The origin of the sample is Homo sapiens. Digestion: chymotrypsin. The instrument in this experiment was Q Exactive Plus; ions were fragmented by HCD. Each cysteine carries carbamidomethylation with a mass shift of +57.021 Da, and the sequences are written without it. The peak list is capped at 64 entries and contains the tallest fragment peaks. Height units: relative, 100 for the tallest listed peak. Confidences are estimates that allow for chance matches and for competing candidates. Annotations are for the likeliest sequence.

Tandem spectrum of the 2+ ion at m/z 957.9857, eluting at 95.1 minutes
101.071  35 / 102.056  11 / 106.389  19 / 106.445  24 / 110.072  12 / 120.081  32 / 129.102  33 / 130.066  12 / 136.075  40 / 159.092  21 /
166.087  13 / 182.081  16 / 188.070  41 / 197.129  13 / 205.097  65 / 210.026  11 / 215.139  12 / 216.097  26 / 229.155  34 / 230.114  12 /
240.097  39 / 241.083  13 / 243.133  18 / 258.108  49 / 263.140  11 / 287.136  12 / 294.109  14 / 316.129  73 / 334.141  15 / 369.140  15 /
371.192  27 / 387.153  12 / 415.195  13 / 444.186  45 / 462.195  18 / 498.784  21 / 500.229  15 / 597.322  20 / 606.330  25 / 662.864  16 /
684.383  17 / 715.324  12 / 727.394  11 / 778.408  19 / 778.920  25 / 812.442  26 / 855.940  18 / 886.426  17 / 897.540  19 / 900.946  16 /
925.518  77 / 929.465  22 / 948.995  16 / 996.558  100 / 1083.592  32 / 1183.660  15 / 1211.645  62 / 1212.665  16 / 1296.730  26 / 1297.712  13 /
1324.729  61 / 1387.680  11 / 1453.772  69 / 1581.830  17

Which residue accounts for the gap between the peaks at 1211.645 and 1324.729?
A difference of 113.084 is observed; it matches leucine or isoleucine (L/I), residue mass 113.084.

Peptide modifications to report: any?
No modification to report.

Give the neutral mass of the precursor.
1913.957 Da, which is the difference m/z − 1.00728 multiplied by 2.

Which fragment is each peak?
Imm-Q = 101.071; Imm-E = 102.056; Imm-W = 159.092; y1 = 205.097; int(LE-CO) = 215.139; int(SQ) = 216.097; int(EQ-CO) = 230.114; int(EQ-H2O) = 240.097; int(LE) = 243.133; int(EQ) = 258.108; b3 = 287.136; y2-H2O = 316.129; y2 = 334.141; int(EQE-H2O) = 369.140; int(QLE) = 371.192; int(EQE) = 387.153; b4 = 415.195; y3-H2O = 444.186; y3 = 462.195; b9^2+ = 498.784; b11-H2O^2+ = 597.322; b11^2+ = 606.330; b12^2+ = 662.864; b6 = 684.383; b13^2+ = 727.394; b7 = 812.442; b15^2+ = 855.940; b8 = 925.518; precursor-H2O^2+ = 948.995; b9 = 996.558; b10 = 1083.592; a11 = 1183.660; b11 = 1211.645; a12 = 1296.730; b12 = 1324.729; y11 = 1387.680; b13 = 1453.772; b14 = 1581.830

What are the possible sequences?
ASQQIRQIASQLEQEW, probability 99%

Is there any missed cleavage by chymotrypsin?
1, located after L12.